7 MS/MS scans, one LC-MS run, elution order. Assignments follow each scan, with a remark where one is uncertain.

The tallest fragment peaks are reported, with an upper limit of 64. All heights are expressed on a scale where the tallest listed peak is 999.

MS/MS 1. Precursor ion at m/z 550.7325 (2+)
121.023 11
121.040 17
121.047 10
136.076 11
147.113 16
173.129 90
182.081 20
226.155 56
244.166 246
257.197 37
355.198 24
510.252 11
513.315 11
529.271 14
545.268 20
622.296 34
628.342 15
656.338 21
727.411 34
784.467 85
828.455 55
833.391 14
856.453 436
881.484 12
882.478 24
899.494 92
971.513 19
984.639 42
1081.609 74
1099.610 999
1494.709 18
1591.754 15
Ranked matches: {"NSEEMKEAY": 0.90}
Theoretical neutral mass: 1099.4492 Da; Mass error: +1.1 ppm; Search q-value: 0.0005; Species: Homo sapiens; Neutral mass: 1099.450 Da
Assigned peaks: imm Y (136.076); y1 (182.081); y4 (510.252)

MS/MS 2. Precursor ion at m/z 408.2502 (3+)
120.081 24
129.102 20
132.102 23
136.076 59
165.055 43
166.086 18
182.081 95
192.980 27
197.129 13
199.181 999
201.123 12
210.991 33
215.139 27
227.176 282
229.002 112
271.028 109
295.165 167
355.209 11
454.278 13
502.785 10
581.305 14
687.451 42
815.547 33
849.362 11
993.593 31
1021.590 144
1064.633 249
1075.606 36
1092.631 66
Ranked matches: {"RPIEGRVVNAL-[Amidated]": 0.75, "LLTSVTLLSIY": 0.05, "none of these": 0.20}
Another sequence also explains some of the peaks.
Neutral mass: 1221.729 Da
Assigned peaks (top candidate): b6^2 (355.209); b8^2 (454.278); b9-17^2 (502.785); a9 (993.593); b9 (1021.590); a10 (1064.633); b10-17 (1075.606); b10 (1092.631)

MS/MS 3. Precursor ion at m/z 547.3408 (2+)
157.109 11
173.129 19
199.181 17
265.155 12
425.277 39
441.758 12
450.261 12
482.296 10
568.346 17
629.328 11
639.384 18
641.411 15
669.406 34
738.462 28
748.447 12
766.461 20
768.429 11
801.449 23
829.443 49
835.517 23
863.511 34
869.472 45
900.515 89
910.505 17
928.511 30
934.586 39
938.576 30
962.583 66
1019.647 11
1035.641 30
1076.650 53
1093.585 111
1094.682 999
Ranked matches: {"RPKSSLPPVL": 0.90}
Theoretical neutral mass: 1092.6655 Da; Mass error: +1.4 ppm; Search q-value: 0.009; Species: Homo sapiens; Neutral mass: 1092.667 Da
Assigned peaks: y4 (425.277); a6 (641.411); b6 (669.406); a7 (738.462); b7-18 (748.447); b7 (766.461); a8 (835.517); b8 (863.511); a9 (934.586); b9 (962.583)

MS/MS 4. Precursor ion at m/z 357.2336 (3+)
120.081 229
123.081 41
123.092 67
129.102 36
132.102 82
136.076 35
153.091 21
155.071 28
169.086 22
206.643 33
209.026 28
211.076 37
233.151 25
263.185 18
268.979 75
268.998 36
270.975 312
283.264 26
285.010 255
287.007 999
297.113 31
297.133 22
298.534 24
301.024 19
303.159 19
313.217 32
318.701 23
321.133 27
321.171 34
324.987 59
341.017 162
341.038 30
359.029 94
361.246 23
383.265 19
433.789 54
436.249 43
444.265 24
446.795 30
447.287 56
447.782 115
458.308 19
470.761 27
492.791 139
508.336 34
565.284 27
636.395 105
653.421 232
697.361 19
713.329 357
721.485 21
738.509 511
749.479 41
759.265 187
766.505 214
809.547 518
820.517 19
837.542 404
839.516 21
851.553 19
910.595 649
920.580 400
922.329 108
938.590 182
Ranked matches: {"RVRLQLATL": 0.99}
Theoretical neutral mass: 1068.6768 Da; Mass error: +2.1 ppm; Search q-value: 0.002; Species: Homo sapiens; Neutral mass: 1068.679 Da
Assigned peaks: b2-17^2 (120.081); y1 (132.102); b3^2 (206.643); y2 (233.151); b4^2 (263.185); b5-17^2 (318.701); b4-17 (508.336); b5-17 (636.395); b5 (653.421); a6 (738.509); b6-17 (749.479); b6 (766.505); a7 (809.547); b7-17 (820.517); b7 (837.542); a8 (910.595); b8-18 (920.580); b8 (938.590)

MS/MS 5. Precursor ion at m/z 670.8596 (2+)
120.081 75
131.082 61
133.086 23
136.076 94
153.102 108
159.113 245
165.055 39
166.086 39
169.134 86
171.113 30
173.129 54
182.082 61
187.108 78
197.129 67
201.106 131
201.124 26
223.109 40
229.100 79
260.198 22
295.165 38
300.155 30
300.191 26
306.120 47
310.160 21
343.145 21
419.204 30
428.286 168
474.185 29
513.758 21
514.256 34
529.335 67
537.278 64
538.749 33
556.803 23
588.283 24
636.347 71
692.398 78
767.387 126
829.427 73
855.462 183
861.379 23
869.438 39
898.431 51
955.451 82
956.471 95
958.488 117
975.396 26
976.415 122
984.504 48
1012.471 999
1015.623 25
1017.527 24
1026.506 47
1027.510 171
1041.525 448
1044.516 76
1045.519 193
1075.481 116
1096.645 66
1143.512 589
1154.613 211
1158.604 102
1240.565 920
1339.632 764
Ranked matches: {"SVLGEYYTPALK": 0.99}
Theoretical neutral mass: 1339.7024 Da; Mass error: +1.7 ppm; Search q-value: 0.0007; Species: Homo sapiens; Neutral mass: 1339.705 Da
Assigned peaks: imm Y (136.076); a2 (159.113); b2 (187.108); y2 (260.198); internal LGE (300.155); b3 (300.191); y4 (428.286); y5 (529.335); y6 (692.398); y7 (855.462); y8 (984.504); y9 (1041.525); y10 (1154.613)
Likely also present: VPMGGMMVRQSF, 2+, precursor 670.32. Ions: y1 (166.086); b2 (197.129); y4 (537.278); y5 (636.347); y6 (767.387); y7 (898.431); y8 (955.451); y9 (1012.471); y10 (1143.512); y11 (1240.565)

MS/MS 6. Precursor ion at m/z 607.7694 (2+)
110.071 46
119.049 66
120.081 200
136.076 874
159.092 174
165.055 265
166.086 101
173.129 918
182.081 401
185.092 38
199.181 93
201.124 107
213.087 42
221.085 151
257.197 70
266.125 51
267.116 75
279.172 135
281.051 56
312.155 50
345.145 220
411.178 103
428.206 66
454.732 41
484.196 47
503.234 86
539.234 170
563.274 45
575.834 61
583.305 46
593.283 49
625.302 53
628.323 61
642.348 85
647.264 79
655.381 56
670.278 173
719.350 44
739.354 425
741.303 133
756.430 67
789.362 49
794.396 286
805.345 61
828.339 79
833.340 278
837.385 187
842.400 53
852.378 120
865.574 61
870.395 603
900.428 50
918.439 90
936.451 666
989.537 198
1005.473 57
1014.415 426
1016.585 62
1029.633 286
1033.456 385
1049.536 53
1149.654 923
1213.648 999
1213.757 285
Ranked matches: {"SIWSHQMYY": 0.99}
Theoretical neutral mass: 1213.5226 Da; Mass error: +1.3 ppm; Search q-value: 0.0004; Species: Homo sapiens; Neutral mass: 1213.524 Da
Assigned peaks: imm H (110.071); imm Y (136.076); imm W (159.092); a2 (173.129); y1 (182.081); b2 (201.124); internal HQ (266.125); y2 (345.145); internal WSH (411.178); internal SHQM (484.196); internal WSHQ (539.234); b5-18 (593.283); b6 (739.354); y5 (741.303); y6 (828.339); a7 (842.400); b7-18 (852.378); b7 (870.395); y7 (1014.415); b8 (1033.456)

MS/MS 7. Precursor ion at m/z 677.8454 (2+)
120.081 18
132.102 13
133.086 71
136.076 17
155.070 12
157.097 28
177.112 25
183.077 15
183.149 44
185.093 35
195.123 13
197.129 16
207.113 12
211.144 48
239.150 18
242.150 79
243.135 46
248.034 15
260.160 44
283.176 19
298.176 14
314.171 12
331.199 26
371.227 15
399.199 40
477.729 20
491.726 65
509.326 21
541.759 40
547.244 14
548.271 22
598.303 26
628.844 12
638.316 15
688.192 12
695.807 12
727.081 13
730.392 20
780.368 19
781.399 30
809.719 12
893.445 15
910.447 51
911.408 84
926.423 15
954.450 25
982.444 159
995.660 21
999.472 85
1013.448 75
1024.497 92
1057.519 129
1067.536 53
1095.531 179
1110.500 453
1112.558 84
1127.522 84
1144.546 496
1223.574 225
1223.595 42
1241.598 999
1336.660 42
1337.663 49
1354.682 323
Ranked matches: {"IPSFERYMAQL": 0.99}
Theoretical neutral mass: 1353.6751 Da; Mass error: +0.8 ppm; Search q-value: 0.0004; Species: Homo sapiens; Neutral mass: 1353.676 Da
Assigned peaks: imm F (120.081); y1 (132.102); imm Y (136.076); internal PS-28 (157.097); a2 (183.149); internal PS (185.093); b2 (211.144); y2-18 (242.150); y2-17 (243.135); y2 (260.160); b3 (298.176); y3-17 (314.171); y3 (331.199); b9^2 (548.271); b6 (730.392); internal PSFERY (780.368); y6 (781.399); b7 (893.445); y7 (910.447); b8 (1024.497); y8 (1057.519); a9 (1067.536); b9 (1095.531); y9-17 (1127.522); y9 (1144.546); b10 (1223.595); y10 (1241.598); precursor (1354.682)

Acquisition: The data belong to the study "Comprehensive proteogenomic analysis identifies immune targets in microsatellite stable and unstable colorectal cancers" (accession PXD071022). Sampled organism(s): Homo sapiens. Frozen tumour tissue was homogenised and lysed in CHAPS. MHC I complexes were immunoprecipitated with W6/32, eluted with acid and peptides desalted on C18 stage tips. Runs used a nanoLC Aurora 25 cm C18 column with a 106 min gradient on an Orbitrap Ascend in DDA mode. Recorded for this sample: material: primary tumor tissue (colon); clinical group: colorectal adenocarcinoma; extract: HLA class I peptides (W6/32 immunoprecipitation). Note that the peptides were measured with no protease digestion. Tandem mass spectra were obtained on Orbitrap Ascend.